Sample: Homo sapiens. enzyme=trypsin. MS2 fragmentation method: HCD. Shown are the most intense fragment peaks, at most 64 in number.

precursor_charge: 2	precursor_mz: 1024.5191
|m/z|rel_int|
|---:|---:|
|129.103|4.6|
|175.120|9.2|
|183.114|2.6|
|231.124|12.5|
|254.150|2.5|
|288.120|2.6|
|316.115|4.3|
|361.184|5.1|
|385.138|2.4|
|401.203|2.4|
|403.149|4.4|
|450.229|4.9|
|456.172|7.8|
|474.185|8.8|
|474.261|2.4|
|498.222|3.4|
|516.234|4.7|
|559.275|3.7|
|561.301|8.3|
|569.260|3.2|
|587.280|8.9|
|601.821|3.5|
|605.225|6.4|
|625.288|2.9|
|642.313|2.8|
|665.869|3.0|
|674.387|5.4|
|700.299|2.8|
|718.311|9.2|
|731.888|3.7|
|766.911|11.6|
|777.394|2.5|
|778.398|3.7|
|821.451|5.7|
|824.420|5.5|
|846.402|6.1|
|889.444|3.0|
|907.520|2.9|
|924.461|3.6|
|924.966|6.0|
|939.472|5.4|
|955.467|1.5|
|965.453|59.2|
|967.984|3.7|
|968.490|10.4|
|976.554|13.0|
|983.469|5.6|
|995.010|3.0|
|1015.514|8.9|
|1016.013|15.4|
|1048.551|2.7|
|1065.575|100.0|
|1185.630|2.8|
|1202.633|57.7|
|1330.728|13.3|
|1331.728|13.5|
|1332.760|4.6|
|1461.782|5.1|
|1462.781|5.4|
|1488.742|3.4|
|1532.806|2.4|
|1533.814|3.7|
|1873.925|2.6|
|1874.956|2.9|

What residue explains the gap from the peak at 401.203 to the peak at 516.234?
Here the gap is 115.031, a match for aspartate (D) with its residue mass of 115.027.

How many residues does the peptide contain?
18 residues in total.

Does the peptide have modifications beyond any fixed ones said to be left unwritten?
None to report.

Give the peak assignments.
y1 +R (175.120); y3 +GE (361.184); y5 +SL (561.301); y6 +L (674.387); y7 +F (821.451); y9 +PF (1065.575); y10 +H (1202.633); y10++ (601.821); y11 +K (1330.728); y11++ (665.869); y12 +M (1461.782); y13 +A (1532.806); y13++ (766.911); y14++ +D (824.420); y16++ +AE (924.461); y17++ +S (967.984); b4 (401.203); b5 +D (516.234); b7 +AM (718.311); b8 +K (846.402); b9 +H (983.469); b17 (1873.925); y9-NH3 (1048.551); b2-H2O (183.114); b3-H2O (254.150); b5-H2O (498.222); b6-H2O (569.260); b7-H2O (700.299); b9-H2O (965.453); a9 (955.467); precursor-H2O++ (1015.514); precursor-NH3++ (1016.013); internal SAE (288.120); internal AED (316.115); internal SAED (403.149); y16++ isotope (924.966); y11 isotope (1331.728); y12 isotope (1462.781); y13 isotope (1533.814)

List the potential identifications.
ISAEDAMKHPFFLSLGER (confident, 99%)